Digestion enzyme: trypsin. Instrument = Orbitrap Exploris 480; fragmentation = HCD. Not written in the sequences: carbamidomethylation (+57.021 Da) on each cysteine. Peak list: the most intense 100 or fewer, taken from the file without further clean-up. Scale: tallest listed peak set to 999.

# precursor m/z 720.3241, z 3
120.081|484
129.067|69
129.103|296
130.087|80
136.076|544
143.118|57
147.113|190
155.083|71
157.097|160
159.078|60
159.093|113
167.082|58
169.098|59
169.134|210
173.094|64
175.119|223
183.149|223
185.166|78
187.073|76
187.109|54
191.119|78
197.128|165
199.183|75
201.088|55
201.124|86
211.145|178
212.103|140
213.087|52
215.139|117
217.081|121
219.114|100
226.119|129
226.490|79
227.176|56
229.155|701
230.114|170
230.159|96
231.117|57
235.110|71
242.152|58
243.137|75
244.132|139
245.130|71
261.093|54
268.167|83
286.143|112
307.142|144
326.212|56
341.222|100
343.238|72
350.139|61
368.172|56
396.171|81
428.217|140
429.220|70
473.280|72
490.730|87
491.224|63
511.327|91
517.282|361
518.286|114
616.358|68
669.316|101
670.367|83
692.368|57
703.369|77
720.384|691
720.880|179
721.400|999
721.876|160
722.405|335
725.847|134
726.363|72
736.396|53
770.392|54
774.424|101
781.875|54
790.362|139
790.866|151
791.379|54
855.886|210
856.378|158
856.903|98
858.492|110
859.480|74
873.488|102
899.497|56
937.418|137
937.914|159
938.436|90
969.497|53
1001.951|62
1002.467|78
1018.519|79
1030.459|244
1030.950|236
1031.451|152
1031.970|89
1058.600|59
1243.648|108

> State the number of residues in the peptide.
17 residues.

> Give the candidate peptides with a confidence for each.
VGEYMELLEDEDEERFR [99%]

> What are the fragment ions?
y(1) = 175.119, y(7)(2+) = 490.730, y(10)(2+) = 669.316, y(11)(2+) = 725.847, y(12)(2+) = 790.362, y(13)(2+) = 855.886, y(14)(2+) = 937.418, y(15)(2+) = 1001.951, y(16)(2+) = 1030.459, b(2) = 157.097, b(3) = 286.143, a(2) = 129.103, GEY internal = 350.139, Imm-F = 120.081, Imm-Y = 136.076, y(12)(2+) isotope = 790.866, y(14)(2+) isotope = 937.914

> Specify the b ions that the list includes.
b2 and b3.

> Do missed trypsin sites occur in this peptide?
Yes, 1: after R15.

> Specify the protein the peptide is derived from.
60S ribosomal protein L5 (RPL5, A0ABP0DT76, Sporothrix epigloea), residues 208 to 224.